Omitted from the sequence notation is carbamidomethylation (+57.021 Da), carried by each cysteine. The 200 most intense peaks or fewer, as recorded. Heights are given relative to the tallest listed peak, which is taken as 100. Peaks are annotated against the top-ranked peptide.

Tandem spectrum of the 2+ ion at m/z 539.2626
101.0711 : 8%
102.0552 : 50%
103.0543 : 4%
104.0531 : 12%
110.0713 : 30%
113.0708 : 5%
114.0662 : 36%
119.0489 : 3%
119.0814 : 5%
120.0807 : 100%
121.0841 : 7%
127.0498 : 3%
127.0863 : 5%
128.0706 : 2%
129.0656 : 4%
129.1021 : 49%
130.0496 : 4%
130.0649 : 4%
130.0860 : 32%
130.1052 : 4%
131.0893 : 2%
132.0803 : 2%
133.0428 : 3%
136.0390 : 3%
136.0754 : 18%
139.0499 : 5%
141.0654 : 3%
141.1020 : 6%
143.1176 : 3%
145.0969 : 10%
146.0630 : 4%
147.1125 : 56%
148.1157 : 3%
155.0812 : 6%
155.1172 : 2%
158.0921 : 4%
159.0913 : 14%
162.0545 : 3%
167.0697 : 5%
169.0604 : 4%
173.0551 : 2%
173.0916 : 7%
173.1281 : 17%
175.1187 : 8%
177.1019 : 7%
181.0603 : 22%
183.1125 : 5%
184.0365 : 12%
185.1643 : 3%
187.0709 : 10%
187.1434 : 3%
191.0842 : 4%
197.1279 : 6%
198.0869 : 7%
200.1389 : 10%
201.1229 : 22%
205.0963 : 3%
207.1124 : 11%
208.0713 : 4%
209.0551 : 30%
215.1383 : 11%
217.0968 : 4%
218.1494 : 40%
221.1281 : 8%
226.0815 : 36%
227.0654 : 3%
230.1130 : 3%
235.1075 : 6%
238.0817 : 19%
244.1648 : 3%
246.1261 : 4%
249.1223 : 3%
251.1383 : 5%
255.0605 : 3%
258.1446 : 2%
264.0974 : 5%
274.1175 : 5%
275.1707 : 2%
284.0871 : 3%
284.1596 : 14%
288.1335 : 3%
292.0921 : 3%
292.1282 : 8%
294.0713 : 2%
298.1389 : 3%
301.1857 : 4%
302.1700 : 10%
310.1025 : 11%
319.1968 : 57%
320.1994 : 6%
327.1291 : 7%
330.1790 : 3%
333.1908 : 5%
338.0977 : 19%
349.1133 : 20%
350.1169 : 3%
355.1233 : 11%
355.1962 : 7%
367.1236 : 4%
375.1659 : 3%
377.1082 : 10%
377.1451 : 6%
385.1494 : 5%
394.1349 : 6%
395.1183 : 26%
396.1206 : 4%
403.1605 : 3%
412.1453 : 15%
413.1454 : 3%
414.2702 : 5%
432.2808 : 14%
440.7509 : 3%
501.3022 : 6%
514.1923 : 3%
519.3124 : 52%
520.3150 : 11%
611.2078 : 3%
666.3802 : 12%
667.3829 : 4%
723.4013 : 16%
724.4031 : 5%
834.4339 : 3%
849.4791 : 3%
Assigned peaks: 147.11 -> y1, 218.15 -> y2, 319.20 -> y3, 432.28 -> y4, 519.31 -> y5, 666.38 -> y6, 723.40 -> y7, 226.08 -> b2, 355.12 -> b3, 412.15 -> b4, 129.10 -> y1-H2O, 130.09 -> y1-NH3, 200.14 -> y2-H2O, 201.12 -> y2-NH3, 301.19 -> y3-H2O, 302.17 -> y3-NH3, 414.27 -> y4-H2O, 501.30 -> y5-H2O, 834.43 -> y8-H2O, 208.07 -> b2-H2O, 209.06 -> b2-NH3, 338.10 -> b3-NH3, 394.13 -> b4-H2O, 395.12 -> b4-NH3, 198.09 -> a2, 327.13 -> a3, 145.10 -> internal TA-CO, 155.08 -> internal TA-H2O, 169.06 -> internal EG-H2O, 173.09 -> internal TA, 177.10 -> internal GF-CO, 187.07 -> internal EG, 187.14 -> internal LT-CO, 197.13 -> internal LT-H2O, 205.10 -> internal GF, 207.11 -> internal FS-CO, 215.14 -> internal LT, 217.10 -> internal FS-H2O, 235.11 -> internal FS, 274.12 -> internal GFS-H2O, 292.13 -> internal GFS, 101.07 -> imm(Q), 102.06 -> imm(E), 120.08 -> imm(F), 121.08 -> imm(F) isotope, 131.09 -> y1-NH3 isotope, 148.12 -> y1 isotope, 320.20 -> y3 isotope, 396.12 -> b4-NH3 isotope, 413.15 -> b4 isotope, 520.32 -> y5 isotope, 667.38 -> y6 isotope, 724.40 -> y7 isotope
Putative IDs:
1. (pyro)-QNEGFSLTAK, probability 99%
Formula: C47H72N12O17; Bonds covered: 8 of 9; Source protein: Complement C3 (C3, P01026); Observed mass: 1076.511 Da; Stretches of unproven order: Q1-N2

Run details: Source species: Rattus norvegicus. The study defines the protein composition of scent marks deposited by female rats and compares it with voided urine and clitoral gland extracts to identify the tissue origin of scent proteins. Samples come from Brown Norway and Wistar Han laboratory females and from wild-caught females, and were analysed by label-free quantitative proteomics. Sample conditions: method: nanoLC-MS/MS, data-dependent acquisition, label-free. Proteins were digested with trypsin.